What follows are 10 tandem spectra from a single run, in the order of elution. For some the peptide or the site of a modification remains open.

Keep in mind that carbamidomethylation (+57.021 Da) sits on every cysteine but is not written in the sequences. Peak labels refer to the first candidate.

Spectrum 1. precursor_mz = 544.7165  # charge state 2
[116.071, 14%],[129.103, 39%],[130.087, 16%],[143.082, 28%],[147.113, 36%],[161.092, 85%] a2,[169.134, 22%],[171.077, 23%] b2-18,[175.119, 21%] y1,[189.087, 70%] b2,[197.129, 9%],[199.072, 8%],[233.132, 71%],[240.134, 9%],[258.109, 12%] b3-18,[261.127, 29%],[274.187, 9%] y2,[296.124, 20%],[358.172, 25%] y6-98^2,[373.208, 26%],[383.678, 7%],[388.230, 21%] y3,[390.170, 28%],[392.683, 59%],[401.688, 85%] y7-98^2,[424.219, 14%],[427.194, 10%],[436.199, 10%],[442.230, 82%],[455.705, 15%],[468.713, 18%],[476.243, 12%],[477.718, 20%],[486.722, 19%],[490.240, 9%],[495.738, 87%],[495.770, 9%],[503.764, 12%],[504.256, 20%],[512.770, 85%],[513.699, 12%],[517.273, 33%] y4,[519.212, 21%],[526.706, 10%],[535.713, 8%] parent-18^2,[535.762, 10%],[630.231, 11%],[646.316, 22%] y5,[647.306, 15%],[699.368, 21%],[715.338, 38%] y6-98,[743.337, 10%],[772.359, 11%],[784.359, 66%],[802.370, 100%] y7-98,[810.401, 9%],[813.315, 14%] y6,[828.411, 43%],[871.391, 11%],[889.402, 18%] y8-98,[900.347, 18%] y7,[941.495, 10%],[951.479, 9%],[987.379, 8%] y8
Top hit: TSSS[Phospho]EENVR (high, 99%)
Bonds covered: 8 of 8 | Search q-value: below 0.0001 | Order not shown by the fragments: none

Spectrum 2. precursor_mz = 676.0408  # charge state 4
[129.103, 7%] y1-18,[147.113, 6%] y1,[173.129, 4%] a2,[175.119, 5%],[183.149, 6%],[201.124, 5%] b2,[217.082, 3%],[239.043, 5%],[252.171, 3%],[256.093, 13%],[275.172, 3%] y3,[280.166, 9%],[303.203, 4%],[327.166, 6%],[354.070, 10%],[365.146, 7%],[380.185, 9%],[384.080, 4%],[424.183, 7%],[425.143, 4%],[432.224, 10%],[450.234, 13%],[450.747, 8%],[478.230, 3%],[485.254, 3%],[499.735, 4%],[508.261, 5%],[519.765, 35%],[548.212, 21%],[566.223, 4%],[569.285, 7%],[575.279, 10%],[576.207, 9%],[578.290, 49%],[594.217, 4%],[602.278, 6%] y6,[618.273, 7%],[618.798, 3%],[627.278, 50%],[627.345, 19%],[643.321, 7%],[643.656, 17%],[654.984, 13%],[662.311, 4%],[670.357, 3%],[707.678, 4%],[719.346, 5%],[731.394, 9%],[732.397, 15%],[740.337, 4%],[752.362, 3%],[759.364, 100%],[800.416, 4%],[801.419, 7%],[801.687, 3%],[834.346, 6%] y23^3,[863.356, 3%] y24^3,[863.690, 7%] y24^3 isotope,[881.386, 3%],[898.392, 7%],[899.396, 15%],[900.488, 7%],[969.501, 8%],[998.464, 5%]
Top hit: LSTDDLKTEEEGKT[Phospho]DGEGNPDDGAK (very low, 30%); alternatively LSTDDLKT[Phospho]EEEGKTDGEGNPDDGAK (very low, 15%); alternatively LST[Phospho]DDLKTEEEGKTDGEGNPDDGAK (very low, 10%)
The fragments leave the site open.

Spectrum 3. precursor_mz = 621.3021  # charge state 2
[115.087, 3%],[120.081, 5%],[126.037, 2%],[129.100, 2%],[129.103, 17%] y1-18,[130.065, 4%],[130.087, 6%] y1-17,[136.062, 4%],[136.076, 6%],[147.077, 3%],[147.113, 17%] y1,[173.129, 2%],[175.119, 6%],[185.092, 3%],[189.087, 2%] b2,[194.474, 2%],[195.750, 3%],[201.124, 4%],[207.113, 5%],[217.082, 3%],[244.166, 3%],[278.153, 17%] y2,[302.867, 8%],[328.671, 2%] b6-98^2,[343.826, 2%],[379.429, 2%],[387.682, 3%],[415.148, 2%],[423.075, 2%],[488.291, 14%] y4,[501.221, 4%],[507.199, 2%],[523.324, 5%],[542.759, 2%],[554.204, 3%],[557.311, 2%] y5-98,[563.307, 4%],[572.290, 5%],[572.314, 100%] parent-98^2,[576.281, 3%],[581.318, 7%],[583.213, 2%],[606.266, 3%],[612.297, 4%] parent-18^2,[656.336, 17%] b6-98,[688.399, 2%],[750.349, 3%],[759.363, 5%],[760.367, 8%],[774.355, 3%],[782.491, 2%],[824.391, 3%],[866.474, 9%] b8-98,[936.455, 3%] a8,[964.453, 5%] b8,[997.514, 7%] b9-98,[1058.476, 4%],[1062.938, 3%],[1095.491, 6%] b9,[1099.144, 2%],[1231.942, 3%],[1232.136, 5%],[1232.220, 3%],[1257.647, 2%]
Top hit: STERLS[Phospho]PLMK (fairly high, 90%); alternatively S[Phospho]TERLSPLMK (very low, 5%)
The fragments leave the site open.
Bonds covered: 4 of 9 | Order not shown by the fragments: S1-T2, E3-S6, P7-L8

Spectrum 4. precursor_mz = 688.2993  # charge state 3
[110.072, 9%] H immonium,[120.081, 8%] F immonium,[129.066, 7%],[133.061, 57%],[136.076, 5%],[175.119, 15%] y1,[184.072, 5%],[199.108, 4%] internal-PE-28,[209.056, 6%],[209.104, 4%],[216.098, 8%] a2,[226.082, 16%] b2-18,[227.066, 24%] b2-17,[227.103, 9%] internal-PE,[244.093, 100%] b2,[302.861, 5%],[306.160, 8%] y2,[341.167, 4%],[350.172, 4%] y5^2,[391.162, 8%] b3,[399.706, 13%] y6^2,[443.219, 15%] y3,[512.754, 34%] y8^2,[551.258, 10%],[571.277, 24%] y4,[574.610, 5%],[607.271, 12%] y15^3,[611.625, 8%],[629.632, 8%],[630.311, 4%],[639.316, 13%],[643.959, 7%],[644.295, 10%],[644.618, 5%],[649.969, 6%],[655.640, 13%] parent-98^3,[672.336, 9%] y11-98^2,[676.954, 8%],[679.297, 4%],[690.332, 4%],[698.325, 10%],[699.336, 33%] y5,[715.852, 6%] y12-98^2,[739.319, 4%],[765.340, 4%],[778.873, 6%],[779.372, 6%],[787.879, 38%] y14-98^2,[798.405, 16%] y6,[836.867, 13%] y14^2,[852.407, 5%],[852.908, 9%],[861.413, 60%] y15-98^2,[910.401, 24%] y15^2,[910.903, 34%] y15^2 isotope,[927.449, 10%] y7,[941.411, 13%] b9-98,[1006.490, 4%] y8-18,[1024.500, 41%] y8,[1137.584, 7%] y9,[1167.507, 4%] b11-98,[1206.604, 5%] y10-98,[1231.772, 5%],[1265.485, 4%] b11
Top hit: DQFGSSHS[Phospho]LPEVQQHMR (high, 98%)
Bonds covered: 11 of 16 | Order not shown by the fragments: D1-Q2, G4-S8

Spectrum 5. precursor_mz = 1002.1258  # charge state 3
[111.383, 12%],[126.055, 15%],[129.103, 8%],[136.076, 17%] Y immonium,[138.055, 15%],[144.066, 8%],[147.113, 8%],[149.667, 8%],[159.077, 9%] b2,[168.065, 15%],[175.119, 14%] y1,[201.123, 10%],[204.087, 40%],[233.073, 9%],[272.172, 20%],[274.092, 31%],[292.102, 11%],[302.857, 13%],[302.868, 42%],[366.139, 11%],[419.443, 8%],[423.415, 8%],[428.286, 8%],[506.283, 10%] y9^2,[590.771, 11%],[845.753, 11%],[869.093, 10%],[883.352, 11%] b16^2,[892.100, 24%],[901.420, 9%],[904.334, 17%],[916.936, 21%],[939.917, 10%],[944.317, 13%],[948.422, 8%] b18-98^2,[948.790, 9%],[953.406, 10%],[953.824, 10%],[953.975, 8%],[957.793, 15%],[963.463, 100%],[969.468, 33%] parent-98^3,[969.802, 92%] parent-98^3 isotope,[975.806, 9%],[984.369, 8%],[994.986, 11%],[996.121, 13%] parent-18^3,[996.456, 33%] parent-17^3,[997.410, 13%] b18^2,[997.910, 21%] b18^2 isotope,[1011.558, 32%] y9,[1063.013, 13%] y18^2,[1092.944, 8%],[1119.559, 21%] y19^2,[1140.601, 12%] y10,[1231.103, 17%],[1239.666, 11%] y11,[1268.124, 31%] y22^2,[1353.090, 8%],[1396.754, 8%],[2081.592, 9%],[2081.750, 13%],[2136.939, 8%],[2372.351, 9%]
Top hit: TGGSS[Phospho]PEALHRPYGCDVEPQALNEAIR (medium, 70%); alternatively TGGS[Phospho]SPEALHRPYGCDVEPQALNEAIR (very low, 15%)
The fragments leave the site open.

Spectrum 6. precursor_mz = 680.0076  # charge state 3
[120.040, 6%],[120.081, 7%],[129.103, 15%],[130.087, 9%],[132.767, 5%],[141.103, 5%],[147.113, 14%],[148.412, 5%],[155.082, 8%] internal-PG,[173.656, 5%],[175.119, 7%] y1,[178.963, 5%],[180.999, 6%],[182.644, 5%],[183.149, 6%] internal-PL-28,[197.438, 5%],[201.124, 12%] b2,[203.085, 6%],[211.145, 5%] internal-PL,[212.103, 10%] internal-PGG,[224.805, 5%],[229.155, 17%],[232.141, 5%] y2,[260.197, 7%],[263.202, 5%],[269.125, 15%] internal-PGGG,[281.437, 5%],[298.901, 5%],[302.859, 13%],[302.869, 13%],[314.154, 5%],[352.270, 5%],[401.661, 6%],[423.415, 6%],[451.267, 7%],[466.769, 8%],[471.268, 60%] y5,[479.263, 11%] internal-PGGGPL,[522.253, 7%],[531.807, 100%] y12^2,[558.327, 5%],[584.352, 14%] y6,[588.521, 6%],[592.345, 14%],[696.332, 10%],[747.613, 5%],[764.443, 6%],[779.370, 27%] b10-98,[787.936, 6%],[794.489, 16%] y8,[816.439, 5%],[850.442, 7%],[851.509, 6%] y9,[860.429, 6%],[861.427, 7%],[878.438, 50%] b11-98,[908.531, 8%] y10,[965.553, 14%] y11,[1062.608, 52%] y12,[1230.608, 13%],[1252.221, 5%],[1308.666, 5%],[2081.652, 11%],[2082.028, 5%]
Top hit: LSPPGGSGS[Phospho]GVPGGGPLLPAAGR (low, 45%); alternatively LSPPGGS[Phospho]GSGVPGGGPLLPAAGR (low, 40%); alternatively LS[Phospho]PPGGSGSGVPGGGPLLPAAGR (very low, 10%)
The fragments leave the site open.

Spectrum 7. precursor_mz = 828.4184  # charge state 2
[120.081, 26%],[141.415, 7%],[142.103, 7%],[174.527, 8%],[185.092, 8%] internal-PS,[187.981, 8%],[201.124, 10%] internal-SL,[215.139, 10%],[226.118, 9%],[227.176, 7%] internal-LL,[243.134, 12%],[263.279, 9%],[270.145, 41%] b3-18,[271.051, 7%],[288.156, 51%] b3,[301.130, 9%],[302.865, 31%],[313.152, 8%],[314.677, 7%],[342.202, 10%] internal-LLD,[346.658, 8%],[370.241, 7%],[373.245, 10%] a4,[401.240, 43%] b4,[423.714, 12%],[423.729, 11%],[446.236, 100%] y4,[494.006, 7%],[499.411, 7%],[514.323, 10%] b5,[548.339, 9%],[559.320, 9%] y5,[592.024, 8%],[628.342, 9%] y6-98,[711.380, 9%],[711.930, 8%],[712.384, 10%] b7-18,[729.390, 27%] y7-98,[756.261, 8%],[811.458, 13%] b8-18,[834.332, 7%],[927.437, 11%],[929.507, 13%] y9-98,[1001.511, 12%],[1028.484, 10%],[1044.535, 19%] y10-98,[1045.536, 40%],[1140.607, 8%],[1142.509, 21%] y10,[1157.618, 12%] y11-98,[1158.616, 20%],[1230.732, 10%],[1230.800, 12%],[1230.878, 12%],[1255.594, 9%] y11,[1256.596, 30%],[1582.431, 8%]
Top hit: SSLLLDTVTS[Phospho]IPSSR (fairly high, 90%); alternatively SSLLLDTVT[Phospho]SIPSSR (very low, 5%)
The fragments leave the site open.
Bonds covered: 5 of 14 | Order not shown by the fragments: S1-L3, D6-S10, P12-R15

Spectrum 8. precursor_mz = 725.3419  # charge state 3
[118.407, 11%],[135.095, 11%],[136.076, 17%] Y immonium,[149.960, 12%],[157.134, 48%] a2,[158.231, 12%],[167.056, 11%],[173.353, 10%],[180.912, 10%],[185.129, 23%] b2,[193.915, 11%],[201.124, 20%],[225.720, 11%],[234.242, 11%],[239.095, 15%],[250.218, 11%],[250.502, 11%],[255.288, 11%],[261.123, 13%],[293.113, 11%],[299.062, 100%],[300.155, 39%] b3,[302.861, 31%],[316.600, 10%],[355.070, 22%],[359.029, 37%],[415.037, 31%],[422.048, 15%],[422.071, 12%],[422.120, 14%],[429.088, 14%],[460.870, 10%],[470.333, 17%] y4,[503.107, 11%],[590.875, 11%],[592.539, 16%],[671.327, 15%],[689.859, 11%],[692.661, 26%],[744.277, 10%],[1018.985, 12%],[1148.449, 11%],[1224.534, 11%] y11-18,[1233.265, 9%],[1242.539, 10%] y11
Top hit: AIDIYEQVGTNAM[Oxidation]DS[Phospho]PLLK (low, 60%)

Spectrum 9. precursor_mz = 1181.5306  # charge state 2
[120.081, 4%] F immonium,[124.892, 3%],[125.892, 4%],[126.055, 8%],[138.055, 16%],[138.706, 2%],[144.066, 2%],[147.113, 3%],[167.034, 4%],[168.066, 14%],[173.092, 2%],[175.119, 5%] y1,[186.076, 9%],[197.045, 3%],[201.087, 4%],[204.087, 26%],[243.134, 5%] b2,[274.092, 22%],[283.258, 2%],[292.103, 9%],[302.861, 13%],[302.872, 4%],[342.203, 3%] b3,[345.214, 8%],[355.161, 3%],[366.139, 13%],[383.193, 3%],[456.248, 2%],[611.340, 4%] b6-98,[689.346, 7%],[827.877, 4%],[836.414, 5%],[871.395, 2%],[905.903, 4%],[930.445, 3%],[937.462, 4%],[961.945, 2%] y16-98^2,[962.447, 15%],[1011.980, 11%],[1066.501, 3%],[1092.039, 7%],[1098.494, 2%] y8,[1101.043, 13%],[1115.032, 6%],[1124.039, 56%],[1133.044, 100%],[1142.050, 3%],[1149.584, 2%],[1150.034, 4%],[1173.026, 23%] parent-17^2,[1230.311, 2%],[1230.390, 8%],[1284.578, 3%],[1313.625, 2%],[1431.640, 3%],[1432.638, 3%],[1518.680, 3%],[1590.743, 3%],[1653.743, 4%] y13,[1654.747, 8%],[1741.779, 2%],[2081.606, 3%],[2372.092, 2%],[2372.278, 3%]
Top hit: ELVLSS[Phospho]PEDLTQDFEEM[Oxidation]KR (low, 55%); alternatively ELVLS[Phospho]SPEDLTQDFEEM[Oxidation]KR (very low, 30%)
The fragments leave the site open.

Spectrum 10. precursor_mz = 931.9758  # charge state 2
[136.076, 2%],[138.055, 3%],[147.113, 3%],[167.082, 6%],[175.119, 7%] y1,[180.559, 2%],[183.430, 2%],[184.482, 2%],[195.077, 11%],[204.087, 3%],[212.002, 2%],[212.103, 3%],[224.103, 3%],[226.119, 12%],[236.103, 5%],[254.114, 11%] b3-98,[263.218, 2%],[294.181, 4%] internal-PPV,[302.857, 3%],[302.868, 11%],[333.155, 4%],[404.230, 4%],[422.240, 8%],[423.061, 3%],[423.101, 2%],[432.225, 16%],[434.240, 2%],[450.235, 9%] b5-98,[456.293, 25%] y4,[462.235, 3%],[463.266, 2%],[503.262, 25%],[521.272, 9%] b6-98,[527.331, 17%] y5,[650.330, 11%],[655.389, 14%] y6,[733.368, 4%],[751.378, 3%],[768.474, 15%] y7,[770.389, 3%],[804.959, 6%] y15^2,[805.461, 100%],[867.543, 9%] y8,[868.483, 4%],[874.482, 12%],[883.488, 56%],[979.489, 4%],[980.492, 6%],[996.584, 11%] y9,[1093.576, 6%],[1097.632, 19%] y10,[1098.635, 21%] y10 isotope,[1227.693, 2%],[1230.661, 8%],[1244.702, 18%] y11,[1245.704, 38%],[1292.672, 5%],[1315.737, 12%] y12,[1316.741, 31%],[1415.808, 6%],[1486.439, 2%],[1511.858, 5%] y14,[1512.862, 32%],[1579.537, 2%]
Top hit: S[Phospho]SPPVAFTEVLQAPAIR (low, 50%); alternatively SS[Phospho]PPVAFTEVLQAPAIR (low, 45%)
The fragments leave the site open.

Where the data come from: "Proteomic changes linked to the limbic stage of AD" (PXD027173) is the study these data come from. Material from Homo sapiens was analysed. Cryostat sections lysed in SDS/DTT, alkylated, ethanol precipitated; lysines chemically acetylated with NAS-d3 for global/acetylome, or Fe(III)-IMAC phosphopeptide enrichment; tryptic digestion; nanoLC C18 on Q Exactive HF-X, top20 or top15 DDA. Sample conditions: material: brain tissue, entorhinal cortex; clinical group: Alzheimer's disease (Braak stage III-IV); extract: Fe(III)-IMAC phosphopeptide enrichment. Peptides were produced with trypsin as the protease. Peptides were fragmented with HCD.